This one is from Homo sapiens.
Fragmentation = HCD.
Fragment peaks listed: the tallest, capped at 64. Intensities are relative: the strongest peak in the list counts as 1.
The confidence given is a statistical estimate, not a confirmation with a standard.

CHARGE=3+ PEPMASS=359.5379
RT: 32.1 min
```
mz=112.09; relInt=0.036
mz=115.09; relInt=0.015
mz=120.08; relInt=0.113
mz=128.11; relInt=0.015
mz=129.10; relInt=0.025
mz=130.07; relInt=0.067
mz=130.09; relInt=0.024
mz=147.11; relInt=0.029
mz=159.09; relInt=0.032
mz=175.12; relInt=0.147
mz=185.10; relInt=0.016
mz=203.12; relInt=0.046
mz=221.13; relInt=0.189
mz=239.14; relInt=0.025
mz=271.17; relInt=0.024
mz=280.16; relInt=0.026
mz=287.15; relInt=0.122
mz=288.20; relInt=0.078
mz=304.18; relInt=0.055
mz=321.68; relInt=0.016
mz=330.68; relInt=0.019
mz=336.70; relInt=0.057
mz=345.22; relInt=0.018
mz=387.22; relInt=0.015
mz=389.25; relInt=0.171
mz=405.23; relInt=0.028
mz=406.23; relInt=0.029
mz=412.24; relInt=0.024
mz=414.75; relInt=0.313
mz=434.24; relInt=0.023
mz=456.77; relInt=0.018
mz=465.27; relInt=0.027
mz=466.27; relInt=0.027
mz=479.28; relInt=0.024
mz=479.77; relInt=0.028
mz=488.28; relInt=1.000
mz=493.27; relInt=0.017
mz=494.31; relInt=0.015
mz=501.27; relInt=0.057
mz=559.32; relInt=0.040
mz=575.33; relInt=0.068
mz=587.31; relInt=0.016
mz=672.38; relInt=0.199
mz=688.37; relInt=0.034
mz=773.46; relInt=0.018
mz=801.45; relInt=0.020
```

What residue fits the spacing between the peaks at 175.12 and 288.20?
Subtraction gives 113.08, which matches the residue mass of leucine or isoleucine (L/I) (113.08).

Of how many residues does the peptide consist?
8 amino acid residues.

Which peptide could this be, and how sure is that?
TFRPWTIR (99%)

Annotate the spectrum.
112.09 is immonium R-NH3; 120.08 is immonium F; 159.09 is immonium W; 175.12 is y1; 203.12 is b3²⁺; 221.13 is a2; 271.17 is y2-NH3; 288.20 is y2; 304.18 is internal FR; 336.70 is y5²⁺; 387.22 is b3-H2O; 389.25 is y3; 405.23 is b3; 406.23 is y6-NH3²⁺; 414.75 is y6²⁺; 479.28 is y7-H2O²⁺; 479.77 is y7-NH3²⁺; 488.28 is y7²⁺; 575.33 is y4; 587.31 is internal FRPW; 672.38 is y5; 688.37 is b5

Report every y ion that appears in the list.
y1, y2, y3, y4, y5, y6 and y7.

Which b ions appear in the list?
b3 and b5.